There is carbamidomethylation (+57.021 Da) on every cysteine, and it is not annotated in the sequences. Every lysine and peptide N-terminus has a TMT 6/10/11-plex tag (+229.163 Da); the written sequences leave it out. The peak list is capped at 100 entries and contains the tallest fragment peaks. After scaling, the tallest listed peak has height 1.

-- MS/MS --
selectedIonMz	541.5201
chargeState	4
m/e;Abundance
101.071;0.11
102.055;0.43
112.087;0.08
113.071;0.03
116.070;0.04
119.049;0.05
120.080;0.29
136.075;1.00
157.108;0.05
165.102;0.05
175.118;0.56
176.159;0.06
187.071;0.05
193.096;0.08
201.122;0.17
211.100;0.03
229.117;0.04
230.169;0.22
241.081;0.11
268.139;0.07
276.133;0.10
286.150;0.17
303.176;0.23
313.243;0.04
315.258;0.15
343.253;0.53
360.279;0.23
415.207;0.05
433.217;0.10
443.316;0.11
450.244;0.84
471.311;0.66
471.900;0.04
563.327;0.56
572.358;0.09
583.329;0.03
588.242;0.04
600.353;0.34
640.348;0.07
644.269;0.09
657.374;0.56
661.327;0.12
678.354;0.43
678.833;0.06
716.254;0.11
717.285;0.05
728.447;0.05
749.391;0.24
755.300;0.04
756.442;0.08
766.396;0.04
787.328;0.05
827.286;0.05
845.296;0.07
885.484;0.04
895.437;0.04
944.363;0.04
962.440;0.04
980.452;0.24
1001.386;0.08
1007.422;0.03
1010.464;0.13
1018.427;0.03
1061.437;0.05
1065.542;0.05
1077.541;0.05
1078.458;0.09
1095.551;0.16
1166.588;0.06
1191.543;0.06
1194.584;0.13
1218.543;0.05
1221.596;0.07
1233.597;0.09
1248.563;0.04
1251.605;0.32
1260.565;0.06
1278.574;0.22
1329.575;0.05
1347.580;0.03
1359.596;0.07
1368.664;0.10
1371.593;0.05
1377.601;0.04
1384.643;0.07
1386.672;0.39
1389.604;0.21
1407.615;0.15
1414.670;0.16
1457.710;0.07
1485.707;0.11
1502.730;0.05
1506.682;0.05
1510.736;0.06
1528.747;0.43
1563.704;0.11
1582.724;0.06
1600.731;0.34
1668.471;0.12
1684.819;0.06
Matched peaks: no ion series assigned
Putative peptide: unassigned

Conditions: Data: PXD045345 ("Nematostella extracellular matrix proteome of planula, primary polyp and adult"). In terms of species, the sample is from Nematostella vectensis. Sample details: material: decellularized mesoglea (extracellular matrix). The sample was digested using trypsin. The instrument in this experiment was Q Exactive.